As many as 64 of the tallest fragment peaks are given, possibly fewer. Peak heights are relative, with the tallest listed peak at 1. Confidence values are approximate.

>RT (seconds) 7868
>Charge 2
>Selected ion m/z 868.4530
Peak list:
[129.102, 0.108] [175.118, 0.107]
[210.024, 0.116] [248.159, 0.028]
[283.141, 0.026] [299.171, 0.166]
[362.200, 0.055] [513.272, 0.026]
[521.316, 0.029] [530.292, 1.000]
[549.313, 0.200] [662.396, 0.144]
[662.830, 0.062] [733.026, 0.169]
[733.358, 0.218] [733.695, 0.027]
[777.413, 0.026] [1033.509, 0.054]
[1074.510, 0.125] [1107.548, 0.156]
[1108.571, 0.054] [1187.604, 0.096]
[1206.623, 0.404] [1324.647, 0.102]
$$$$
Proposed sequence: VAQLHIDSGWVPANTK
Confidence: fairly high
Chemical formula: C78H122N22O23
Backbone bonds with an ion: 9 of 15
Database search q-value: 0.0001
Species: Pseudomonas putida
Order taken from the database: V1-Q3, S8-W10, P12-A13, T15-K16
Fragment matches:
- y5, 530.29
- b11, 1206.62
- b5, 549.31
- b3, 299.17
- b10, 1107.55
- b6, 662.40
- y10, 1074.51
- y1-H2O, 129.10
- y12, 1324.65
- y11, 1187.60
- y12 2+, 662.83
- y3, 362.20
- a5, 521.32
- y2, 248.16
- b7, 777.41
- y5-NH3, 513.27
- internal PAN, 283.14

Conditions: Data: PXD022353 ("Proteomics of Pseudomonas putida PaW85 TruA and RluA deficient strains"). Species sampled: Pseudomonas putida KT2440. Conditions of this sample: strain: PaW85 (KT2440 isogenic); material: whole cells; genotype: wild type; medium: M9 glucose + casamino acids; time: mid-log phase. Proteins were subjected to digestion with trypsin. MS instrument: LTQ Orbitrap XL.